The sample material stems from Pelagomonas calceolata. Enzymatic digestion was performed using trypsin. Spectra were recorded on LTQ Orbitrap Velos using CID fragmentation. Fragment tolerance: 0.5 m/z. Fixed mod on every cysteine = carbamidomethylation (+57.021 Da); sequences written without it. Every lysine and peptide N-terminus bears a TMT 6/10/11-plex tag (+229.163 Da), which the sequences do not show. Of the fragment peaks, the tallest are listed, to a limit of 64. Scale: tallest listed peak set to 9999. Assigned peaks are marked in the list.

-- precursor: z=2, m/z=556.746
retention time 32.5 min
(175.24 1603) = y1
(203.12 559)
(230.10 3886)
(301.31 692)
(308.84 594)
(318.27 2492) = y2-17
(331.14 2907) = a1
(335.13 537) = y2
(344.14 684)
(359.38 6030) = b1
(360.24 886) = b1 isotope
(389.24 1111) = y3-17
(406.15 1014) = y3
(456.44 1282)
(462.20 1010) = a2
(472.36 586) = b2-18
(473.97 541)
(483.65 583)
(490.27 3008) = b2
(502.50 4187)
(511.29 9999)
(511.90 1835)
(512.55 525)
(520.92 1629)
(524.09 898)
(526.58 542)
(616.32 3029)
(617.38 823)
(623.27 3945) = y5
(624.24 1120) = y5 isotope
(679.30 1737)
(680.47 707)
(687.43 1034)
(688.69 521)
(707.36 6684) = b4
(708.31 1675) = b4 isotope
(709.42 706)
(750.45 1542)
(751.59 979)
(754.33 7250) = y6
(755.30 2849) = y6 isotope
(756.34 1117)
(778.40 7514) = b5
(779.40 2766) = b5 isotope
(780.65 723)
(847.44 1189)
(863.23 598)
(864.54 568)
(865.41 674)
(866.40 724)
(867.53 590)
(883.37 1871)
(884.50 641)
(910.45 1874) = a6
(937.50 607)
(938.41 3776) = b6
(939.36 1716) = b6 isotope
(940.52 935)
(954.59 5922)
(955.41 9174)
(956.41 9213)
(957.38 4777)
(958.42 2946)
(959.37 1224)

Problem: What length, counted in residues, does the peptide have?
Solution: 7 amino acid residues.

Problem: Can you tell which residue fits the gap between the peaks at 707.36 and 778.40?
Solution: The gap amounts to 71.04; the matching residue is alanine (A) at residue mass 71.04.

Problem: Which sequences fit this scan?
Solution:
1. EMGCACR (confidence 0.95)